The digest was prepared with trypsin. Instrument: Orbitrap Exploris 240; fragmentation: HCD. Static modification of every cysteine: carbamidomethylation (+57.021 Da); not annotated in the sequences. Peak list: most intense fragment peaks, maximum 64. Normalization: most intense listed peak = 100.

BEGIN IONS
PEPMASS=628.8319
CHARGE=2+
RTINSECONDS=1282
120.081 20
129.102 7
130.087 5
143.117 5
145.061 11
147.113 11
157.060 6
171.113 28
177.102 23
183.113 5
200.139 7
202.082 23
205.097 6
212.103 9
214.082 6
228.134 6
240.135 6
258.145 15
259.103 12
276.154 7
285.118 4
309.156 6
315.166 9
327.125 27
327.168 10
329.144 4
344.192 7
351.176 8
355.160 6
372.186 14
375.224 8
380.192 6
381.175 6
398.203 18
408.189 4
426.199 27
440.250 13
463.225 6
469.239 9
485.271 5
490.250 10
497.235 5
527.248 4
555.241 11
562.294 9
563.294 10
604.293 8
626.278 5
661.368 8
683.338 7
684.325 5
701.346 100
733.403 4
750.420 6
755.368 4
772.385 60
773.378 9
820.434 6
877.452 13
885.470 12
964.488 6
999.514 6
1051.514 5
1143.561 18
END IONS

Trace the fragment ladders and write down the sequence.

Given a precursor m/z of 628.8319 and a charge of 2+, the neutral mass equals 1255.649 Da.

The y ladder begins at 19.018 (water plus a proton) and is read from the C-terminus:
y1 147.113: +128.095 = K
y2 276.154: +129.041 = E
y3 375.224: +99.070 = V
y4 490.250: +115.026 = D
y5 604.293: +114.043 = N
y6 701.346: +97.053 = P
y7 772.385: +71.039 = A
y8 885.470: +113.085 = L/I
y9 999.514: +114.044 = N
y11 1143.561: +144.047 = possibly G + S (order not shown)
What is left from the last y ion to MH+: 113.10 = L/I

Starting from a proton (1.007), the b series reads from the N-terminus:
b2 171.113: +170.106 = possibly A + V, or G + L/I (order not shown)
b3 258.145: +87.032 = S
b4 372.186: +114.041 = N
b5 485.271: +113.085 = L/I

From b 171.113, y 1143.561 and the neutral mass: 57.01 = G

Spectrum assigned to IGSNLAPNDVEK (calc. 1255.641 Da). The steps do not tell L from I, so the letters chosen there are not shown by the ladders.

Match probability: 0.90
Fragment assignments: 147.113: y1 | 276.154: y2 | 375.224: y3 | 490.250: y4 | 604.293: y5 | 701.346: y6 | 351.176: y6^2 | 772.385: y7 | 885.470: y8 | 999.514: y9 | 1143.561: y11 | 171.113: b2 | 258.145: b3 | 372.186: b4 | 485.271: b5 | 129.102: y1-H2O | 130.087: y1-NH3 | 683.338: y6-H2O | 684.325: y6-NH3 | 240.135: b3-H2O | 355.160: b4-NH3 | 143.117: a2 | 344.192: a4 | 145.061: internal GS | 200.139: internal NL-CO | 202.082: internal SN | 212.103: internal PN | 228.134: internal NL | 259.103: internal GSN | 315.166: internal SNL | 329.144: internal NDV | 426.199: internal PNDV | 555.241: internal PNDVE